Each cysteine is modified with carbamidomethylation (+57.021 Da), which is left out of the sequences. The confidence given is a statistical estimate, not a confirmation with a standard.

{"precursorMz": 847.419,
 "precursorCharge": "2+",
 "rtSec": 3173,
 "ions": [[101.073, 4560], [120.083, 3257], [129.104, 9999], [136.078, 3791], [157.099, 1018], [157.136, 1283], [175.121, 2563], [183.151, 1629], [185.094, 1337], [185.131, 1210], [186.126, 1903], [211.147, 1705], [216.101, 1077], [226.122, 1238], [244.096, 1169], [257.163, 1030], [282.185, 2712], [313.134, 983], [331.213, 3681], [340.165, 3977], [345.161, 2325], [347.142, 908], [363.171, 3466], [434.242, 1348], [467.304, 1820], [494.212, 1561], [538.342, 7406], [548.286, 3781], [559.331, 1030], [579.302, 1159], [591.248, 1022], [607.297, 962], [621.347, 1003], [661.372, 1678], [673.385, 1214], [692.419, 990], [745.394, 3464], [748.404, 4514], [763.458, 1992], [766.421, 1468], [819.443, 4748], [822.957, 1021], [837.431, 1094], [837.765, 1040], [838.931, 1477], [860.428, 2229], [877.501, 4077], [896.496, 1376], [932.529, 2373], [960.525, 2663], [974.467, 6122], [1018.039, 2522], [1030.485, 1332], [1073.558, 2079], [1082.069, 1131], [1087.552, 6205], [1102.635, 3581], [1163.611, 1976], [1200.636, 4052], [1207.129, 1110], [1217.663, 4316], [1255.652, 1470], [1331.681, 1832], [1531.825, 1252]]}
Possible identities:
1) FSQMLLNDGELDGVR (90%)
Source protein: Serine hydrolase domain-containing protein (RAK27_01335, A0AAW9K1T9)
Protein positions: 232-246
Observed mass: 1692.823 Da
Stretches of unproven order: F1-Q3, G9-E10, L11-D12, G13-V14
Peak identities: 101.073 [immonium Q] | 120.083 [immonium F] | 175.121 [y1] | 257.163 [y2-NH3] | 331.213 [y3] | 345.161 [b3-H2O] | 347.142 [internal SQM] | 363.171 [b3] | 494.212 [b4] | 559.331 [y5] | 579.302 [a5] | 607.297 [b5] | 745.394 [y7] | 860.428 [y8] | 974.467 [y9] | 1087.552 [y10] | 1200.636 [y11] | 1331.681 [y12]

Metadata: Sample details: material: bacterial cells; medium: meat simulation medium; time: exponential growth phase. Proteolytic enzyme: trypsin. The instrument in this experiment was Q Exactive HF-X; ions were fragmented by HCD.